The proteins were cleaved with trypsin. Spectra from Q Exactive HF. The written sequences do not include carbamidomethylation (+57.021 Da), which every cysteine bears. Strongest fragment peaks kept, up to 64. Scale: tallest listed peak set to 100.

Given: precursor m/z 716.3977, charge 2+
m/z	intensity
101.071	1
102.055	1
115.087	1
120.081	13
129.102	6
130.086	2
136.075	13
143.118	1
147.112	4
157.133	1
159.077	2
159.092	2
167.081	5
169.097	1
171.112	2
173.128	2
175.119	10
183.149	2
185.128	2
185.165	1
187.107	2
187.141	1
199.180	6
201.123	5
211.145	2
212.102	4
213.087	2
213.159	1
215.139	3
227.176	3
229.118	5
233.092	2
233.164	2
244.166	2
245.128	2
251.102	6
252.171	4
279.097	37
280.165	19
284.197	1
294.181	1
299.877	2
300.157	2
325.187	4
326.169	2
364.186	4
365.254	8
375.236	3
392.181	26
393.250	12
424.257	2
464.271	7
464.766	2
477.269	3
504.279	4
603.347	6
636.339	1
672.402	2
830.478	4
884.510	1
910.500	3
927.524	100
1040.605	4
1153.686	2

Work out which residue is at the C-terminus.
Arginine, R.

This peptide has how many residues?
12 residues in total.

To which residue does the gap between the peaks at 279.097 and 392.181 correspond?
The gap equals 113.084 and corresponds to leucine or isoleucine (L/I), which has a residue mass of 113.084.

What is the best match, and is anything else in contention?
YDLIPNLVETVR 99%

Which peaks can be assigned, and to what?
  927.524 y8
  279.097 b2
  392.181 b3
  136.075 immonium Y
  175.119 y1
  464.271 y8(2+)
  199.180 internal-LI-28
  251.102 a2
  603.347 y5
  229.118 internal-DL
  201.123 internal-TV
  364.186 a3
  830.478 y7
  212.102 internal-PN
  325.187 internal-IPN
  504.279 y4
  1040.605 y9
  375.236 y3
  910.500 b8-18
  227.176 internal-LI
  211.145 internal-IP
  1153.686 y10
  183.149 internal-IP-28
  424.257 internal-PNLV
  173.128 internal-TV-28
  185.165 internal-LV-28
  213.159 internal-LV
  102.055 immonium E

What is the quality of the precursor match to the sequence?
Expected m/z 716.3957; deviation +2.7 ppm.

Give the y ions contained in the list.
y1, y3, y4, y5, y7, y8, y9 and y10.

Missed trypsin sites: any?
No missed sites.